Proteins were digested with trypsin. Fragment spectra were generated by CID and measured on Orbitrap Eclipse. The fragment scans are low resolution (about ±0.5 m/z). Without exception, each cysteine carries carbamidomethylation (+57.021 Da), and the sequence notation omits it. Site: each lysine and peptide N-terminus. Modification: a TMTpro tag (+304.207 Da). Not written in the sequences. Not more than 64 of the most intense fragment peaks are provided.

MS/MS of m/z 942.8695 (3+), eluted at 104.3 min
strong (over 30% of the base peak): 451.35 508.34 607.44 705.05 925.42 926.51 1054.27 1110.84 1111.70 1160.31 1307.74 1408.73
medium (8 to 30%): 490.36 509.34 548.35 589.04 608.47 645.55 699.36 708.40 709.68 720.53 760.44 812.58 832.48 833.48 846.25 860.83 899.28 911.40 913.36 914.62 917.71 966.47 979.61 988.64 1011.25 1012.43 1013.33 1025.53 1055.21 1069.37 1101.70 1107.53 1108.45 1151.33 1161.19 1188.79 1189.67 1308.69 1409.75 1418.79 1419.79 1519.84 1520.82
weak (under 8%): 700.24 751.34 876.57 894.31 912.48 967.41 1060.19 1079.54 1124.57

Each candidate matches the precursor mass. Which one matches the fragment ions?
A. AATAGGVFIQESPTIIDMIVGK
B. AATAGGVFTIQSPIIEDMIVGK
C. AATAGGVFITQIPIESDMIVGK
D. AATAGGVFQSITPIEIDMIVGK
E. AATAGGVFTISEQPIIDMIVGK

The answer is D.

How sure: 0.99
Peak labels: 451.35 = y1, 508.34 = y2, 607.44 = y3, 720.53 = y4, 966.47 = y6, 1418.79 = y10, 1519.84 = y11, 760.44 = y11^2, 860.83 = y13^2, 548.35 = b3, 832.48 = b7, 1107.53 = b9, 1307.74 = b11, 1408.73 = b12, 705.05 = b12^2, 988.64 = b17^2, 1054.27 = b18^2, 1110.84 = b19^2, 1160.31 = b20^2, 1188.79 = b21^2, 751.34 = y11-18^2, 645.55 = b11-18^2, 1101.70 = b19-18^2, 1151.33 = b20-18^2, 490.36 = y2-18 or b8^2, 979.61 = b8 or b17-18^2, 509.34 = y2+i, 608.47 = y3+i, 967.41 = y6+i, 1108.45 = b9+i, 1308.69 = b11+i, 1409.75 = b12+i, 1419.79 = y10+i, 1520.82 = y11+i